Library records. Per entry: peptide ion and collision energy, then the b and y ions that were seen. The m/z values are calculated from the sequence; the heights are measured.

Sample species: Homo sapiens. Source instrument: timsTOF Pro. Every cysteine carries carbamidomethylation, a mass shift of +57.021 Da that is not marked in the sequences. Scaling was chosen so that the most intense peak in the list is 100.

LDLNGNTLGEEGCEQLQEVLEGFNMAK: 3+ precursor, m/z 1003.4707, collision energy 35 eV
mass=349.190 | I=66 | assignment=y3
mass=513.267 | I=94 | assignment=b5
mass=610.302 | I=52 | assignment=y5
mass=633.313 | I=89 | assignment=y11++
mass=667.323 | I=99 | assignment=y6
mass=728.357 | I=34 | assignment=b7
mass=796.366 | I=21 | assignment=y7
mass=841.441 | I=49 | assignment=b8
mass=898.463 | I=29 | assignment=b9
mass=909.450 | I=58 | assignment=y8
mass=1008.518 | I=84 | assignment=y9
mass=1027.505 | I=47 | assignment=b10
mass=1084.485 | I=73 | assignment=y19++
mass=1137.561 | I=49 | assignment=y10
mass=1141.027 | I=100 | assignment=y20++
mass=1156.548 | I=21 | assignment=b11

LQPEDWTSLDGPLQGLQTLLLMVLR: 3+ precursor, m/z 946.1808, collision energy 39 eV
mass=242.150 | I=71 | assignment=b2
mass=387.271 | I=100 | assignment=y3
mass=468.245 | I=63 | assignment=b4
mass=518.312 | I=49 | assignment=y4
mass=631.396 | I=42 | assignment=y5
mass=744.480 | I=82 | assignment=y6
mass=769.352 | I=48 | assignment=b6
mass=826.500 | I=70 | assignment=y15++
mass=870.399 | I=74 | assignment=b7
mass=957.431 | I=49 | assignment=b8
mass=958.612 | I=59 | assignment=y8
mass=1070.515 | I=19 | assignment=b9
mass=1086.670 | I=61 | assignment=y9
mass=1242.564 | I=60 | assignment=b11
mass=1256.776 | I=49 | assignment=y11

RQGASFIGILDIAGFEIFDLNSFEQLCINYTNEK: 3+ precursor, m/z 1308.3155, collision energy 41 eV
mass=390.198 | I=100 | assignment=y3
mass=491.246 | I=69 | assignment=y4
mass=647.326 | I=49 | assignment=b6
mass=654.309 | I=46 | assignment=y5
mass=671.878 | I=35 | assignment=b13++
mass=760.410 | I=49 | assignment=b7
mass=768.352 | I=25 | assignment=y6
mass=779.864 | I=47 | assignment=y12++
mass=817.432 | I=24 | assignment=b8
mass=838.444 | I=87 | assignment=b16++
mass=881.436 | I=54 | assignment=y7
mass=930.516 | I=13 | assignment=b9
mass=968.520 | I=51 | assignment=b18++
mass=994.457 | I=50 | assignment=y16++
mass=1026.033 | I=44 | assignment=b19++
mass=1041.467 | I=30 | assignment=y8
mass=1082.575 | I=38 | assignment=b20++
mass=1139.597 | I=53 | assignment=b21++
mass=1154.551 | I=23 | assignment=y9
mass=1158.627 | I=28 | assignment=b11
mass=1183.113 | I=28 | assignment=b22++
mass=1271.711 | I=49 | assignment=b12
mass=1282.610 | I=37 | assignment=y10
mass=1385.198 | I=40 | assignment=b25++